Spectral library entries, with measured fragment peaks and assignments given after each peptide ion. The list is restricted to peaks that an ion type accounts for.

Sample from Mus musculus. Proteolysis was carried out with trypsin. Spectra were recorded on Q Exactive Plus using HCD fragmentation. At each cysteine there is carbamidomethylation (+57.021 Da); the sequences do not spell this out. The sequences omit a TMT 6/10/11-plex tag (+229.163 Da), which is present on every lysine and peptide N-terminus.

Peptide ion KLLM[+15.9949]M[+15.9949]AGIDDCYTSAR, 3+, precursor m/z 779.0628
136.075:30 "imm. Y"
158.092:15 "y1-NH3"
175.118:54 "y1"
230.169:54 "intact tag"
294.216:37 "b1++"
333.186:12 "y3"
350.758:59 "b2++"
407.300:78 "b3++"
480.817:20 "b4++"
587.425:14 "b1"
597.296:11 "y5"
757.326:60 "y6"
757.729:100 "precursor-CH4SO+++"
872.351:39 "y7"
987.377:29 "y8"
1157.483:29 "y10"
1228.521:18 "y11"
1311.559:12 "y12-CH4SO"
Assignment confidence: 99%

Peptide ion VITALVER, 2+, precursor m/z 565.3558
112.087:6 "imm. R-NH3"
158.092:14 "y1-NH3"
175.118:83 "y1"
230.169:100 "intact tag"
268.165:5 "ITA-H2O internal"
286.175:6 "ITA internal"
287.134:8 "y2-NH3"
301.242:17 "a1"
329.237:28 "b1"
442.321:8 "b2"
543.371:12 "b3"
596.394:7 "b4-H2O"
614.404:35 "b4"
688.395:8 "y6"
727.488:26 "b5"
801.477:15 "y7"
826.556:6 "b6"
Assignment confidence: 99%

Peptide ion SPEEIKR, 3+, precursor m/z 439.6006
102.055:15 "imm. E"
112.087:11 "imm. R-NH3"
158.092:17 "y1-NH3"
175.118:83 "y1"
230.169:100 "intact tag"
289.206:12 "a1"
317.201:35 "b1"
323.232:19 "y3++"
356.143:8 "PEE internal"
387.753:26 "y4++"
500.801:36 "y6++"
515.348:17 "y2-NH3"
543.295:29 "b3"
571.837:16 "b6++"
672.337:30 "b4"
Assignment confidence: 90%